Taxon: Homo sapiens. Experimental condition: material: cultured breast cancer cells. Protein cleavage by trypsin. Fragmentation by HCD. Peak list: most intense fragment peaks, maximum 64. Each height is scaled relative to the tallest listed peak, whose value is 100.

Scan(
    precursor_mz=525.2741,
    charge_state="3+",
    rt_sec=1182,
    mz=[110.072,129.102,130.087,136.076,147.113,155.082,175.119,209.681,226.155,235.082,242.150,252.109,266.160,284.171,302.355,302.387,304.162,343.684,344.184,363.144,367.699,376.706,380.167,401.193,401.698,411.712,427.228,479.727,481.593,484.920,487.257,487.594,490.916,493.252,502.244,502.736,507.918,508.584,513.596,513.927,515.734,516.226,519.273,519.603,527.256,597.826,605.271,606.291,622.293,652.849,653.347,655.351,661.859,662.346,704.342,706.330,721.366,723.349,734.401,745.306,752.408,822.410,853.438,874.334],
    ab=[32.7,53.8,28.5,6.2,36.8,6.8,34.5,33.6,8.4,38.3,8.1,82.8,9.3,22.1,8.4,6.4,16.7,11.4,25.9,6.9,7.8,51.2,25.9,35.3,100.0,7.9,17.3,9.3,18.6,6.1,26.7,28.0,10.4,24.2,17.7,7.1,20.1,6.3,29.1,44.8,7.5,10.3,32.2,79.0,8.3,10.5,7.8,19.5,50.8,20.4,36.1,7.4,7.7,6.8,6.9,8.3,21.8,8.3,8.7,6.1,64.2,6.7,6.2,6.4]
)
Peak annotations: y1 +K at 147.113 | y2 +H at 284.171 | y4 +NE at 527.256 | y5 +K at 655.351 | y6 +P at 752.408 | y6 2+ at 376.706 | y7 2+ +T at 427.228 | y10 2+ +LEV at 597.826 | y11 2+ +Q at 661.859 | y12 3+ +H at 487.257 | b2 +NH at 252.109 | b3 +Q at 380.167 | b4 +L at 493.252 | b5 +E at 622.293 | b6 +V at 721.366 | b7 +T at 822.410 | b7 2+ at 411.712 | y1-H2O at 129.102 | y1-NH3 at 130.087 | y2-H2O at 266.160 | y6-H2O at 734.401 | y6-H2O 2+ at 367.699 | y11-H2O 2+ at 652.849 | y11-NH3 2+ at 653.347 | b2-NH3 at 235.082 | b3-NH3 at 363.144 | b5-NH3 at 605.271 | b6-NH3 at 704.342 | parent-H2O 3+ at 519.273 | parent-NH3 3+ at 519.603 | int PK at 226.155 | int QL at 242.150 | imm. H at 110.072 | y12 3+ iso1 at 487.594
Peptide candidates:
* NHQLEVTPKNEHK, probability 0.99
Modified residues: none; Theoretical neutral mass: 1572.8009 Da; Precursor error: -0.2 ppm; Matched intensity: 62%; Bond coverage: 11 of 12; Species: Homo sapiens; Observed mass: 1572.800 Da